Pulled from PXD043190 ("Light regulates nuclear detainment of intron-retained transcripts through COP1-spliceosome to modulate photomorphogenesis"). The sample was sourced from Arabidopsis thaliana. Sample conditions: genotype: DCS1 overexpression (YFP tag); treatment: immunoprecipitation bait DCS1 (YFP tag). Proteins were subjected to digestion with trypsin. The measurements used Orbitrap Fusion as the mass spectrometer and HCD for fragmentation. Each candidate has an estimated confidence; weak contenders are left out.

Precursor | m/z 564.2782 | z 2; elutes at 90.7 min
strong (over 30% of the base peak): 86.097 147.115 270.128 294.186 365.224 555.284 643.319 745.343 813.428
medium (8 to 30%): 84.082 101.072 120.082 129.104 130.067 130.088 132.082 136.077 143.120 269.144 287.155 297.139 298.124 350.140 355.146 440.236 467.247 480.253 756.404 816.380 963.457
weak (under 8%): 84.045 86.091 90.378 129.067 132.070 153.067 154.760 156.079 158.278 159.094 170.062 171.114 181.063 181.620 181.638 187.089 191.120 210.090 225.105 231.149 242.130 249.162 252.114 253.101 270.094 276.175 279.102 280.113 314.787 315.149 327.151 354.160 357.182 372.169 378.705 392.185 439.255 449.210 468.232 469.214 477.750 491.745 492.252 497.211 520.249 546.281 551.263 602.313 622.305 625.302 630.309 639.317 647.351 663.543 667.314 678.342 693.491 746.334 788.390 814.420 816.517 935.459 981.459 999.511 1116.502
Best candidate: QWGLYDAFK
Match confidence: 0.99
Chemical formula: C55H74N12O14 | Theoretical neutral mass: 1126.5447 Da | Intensity explained: 76% | Backbone bonds with an ion: 8 of 8 | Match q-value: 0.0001 | Observed mass: 1126.542 Da | Residues whose order the peaks leave open: none
Peak annotations:
84.045 imm(Q-NH3)
84.082 imm(K-NH3)
86.097 imm(L/I)
101.072 a1
120.082 imm(F)
129.104 y1-H2O
130.088 y1-NH3
136.077 imm(Y)
143.120 int(GL-CO)
147.115 y1
159.094 imm(W)
171.114 int(GL)
276.175 y2-H2O
279.102 int(YD)
287.155 a2
294.186 y2
297.139 b2-H2O
298.124 b2-NH3
315.149 b2
350.140 int(YDA)
354.160 b3-H2O
355.146 b3-NH3
365.224 y3
372.169 b3
378.705 y6²⁺
392.185 int(LYD)
449.210 int(GLYD)
467.247 b4-H2O
468.232 b4-NH3
480.253 y4
491.745 y8-NH3²⁺
497.211 int(YDAF)
555.284 prec-H2O²⁺
625.302 y5-H2O
630.309 b5-H2O
643.319 y5
745.343 b6-H2O
746.334 b6-NH3
756.404 y6
813.428 y7
816.380 b7-H2O
963.457 b8-H2O
981.459 b8
999.511 y8